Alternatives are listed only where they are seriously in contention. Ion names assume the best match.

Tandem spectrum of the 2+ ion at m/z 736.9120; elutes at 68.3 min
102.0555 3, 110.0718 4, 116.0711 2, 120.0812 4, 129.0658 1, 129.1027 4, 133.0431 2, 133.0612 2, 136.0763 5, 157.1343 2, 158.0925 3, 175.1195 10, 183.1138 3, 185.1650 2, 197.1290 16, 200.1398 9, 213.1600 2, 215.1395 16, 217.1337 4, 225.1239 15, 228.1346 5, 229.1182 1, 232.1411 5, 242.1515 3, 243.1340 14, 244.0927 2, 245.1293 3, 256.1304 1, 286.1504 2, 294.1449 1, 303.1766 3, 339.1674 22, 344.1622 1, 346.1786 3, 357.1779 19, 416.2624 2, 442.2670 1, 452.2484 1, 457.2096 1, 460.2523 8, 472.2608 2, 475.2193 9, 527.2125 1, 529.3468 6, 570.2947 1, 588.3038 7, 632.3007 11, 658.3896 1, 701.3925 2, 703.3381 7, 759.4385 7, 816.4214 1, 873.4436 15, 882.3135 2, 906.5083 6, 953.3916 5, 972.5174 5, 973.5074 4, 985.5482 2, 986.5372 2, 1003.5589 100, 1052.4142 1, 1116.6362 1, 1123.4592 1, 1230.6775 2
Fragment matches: 102.0555 a1; 120.0812 Imm-F; 158.0925 y1-NH3; 175.1195 y1; 200.1398 internal LN-CO; 215.1395 a2; 217.1337 internal PF-CO; 225.1239 b2-H2O; 228.1346 internal LN; 242.1515 internal IQ; 243.1340 b2; 245.1293 internal PF; 286.1504 y2-NH3; 303.1766 y2; 339.1674 b3-H2O; 346.1786 internal PFT; 357.1779 b3; 416.2624 y3; 452.2484 b4-H2O; 475.2193 internal PFTE; 529.3468 y4; 588.3038 internal PFTEI; 658.3896 y5; 701.3925 internal PFTEII; 759.4385 y6; 906.5083 y7; 985.5482 y8-H2O; 986.5372 y8-NH3; 1003.5589 y8; 1116.6362 y9; 1230.6775 y10
Ranking: {"ELNIPFTEIIQR": "secure"}
Calculated monoisotopic mass: 1471.8035 Da | Precursor mass error: +4.0 ppm | Bond coverage: 10 of 11 | Residues the ladder does not order: E1-L2
Probably mixed in: SSC(cam)M(ox)PVM(ox)GVAAIVGLAGDVEGR [z=3] - 232.1411 y2; 460.2523 y4; 632.3007 y6; 703.3381 y7; 816.4214 y8; 873.4436 y9; 882.3135 b8; 972.5174 y10; 1123.4592 b11

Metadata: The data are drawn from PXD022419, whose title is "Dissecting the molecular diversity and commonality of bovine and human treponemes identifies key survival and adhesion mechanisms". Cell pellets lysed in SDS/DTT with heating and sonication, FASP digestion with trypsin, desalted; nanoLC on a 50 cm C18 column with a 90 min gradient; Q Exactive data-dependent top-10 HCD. The sample: material: cell pellet. Proteins were subjected to digestion with trypsin. Instrument = Q Exactive.